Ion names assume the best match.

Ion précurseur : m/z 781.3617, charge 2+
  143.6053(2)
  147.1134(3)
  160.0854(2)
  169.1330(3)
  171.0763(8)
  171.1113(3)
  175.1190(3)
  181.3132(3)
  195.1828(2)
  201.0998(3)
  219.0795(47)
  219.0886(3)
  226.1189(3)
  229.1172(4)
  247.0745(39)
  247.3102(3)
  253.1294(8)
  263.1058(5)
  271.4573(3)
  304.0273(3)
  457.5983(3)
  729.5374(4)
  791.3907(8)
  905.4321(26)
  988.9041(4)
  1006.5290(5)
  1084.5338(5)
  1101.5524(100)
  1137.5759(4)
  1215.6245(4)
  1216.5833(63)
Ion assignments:
- 175.1190: y1
- 791.3907: y7
- 905.4321: y8
- 1101.5524: y10
- 1216.5833: y11
- 247.0745: b2
- 1084.5338: y10-17
- 219.0795: a2
Candidates:
1. DMVDPVNGDTLTER: probable, 90%
PTMs: none; Calculated mass: 1560.7090 Da; Matched intensity: 78%; Cleavages seen: 6 of 13; Protein match: Nitric oxide synthase-interacting protein (Nosip, Q9D6T0); Measured neutral mass: 1560.709 Da; Order taken from the database: D1-M2, P5-V6, G8-E13

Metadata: The biological material was derived from Mus musculus. Recorded for this sample: material: RNA pull-down eluate from differentiated neuronal cell lysate; extract: desthiobiotinylated RNA affinity purification. Proteolysis was carried out with trypsin. Tandem mass spectra were obtained on Q Exactive HF. Fragment peaks have been charge-reduced to 1+ wherever their charge could be determined.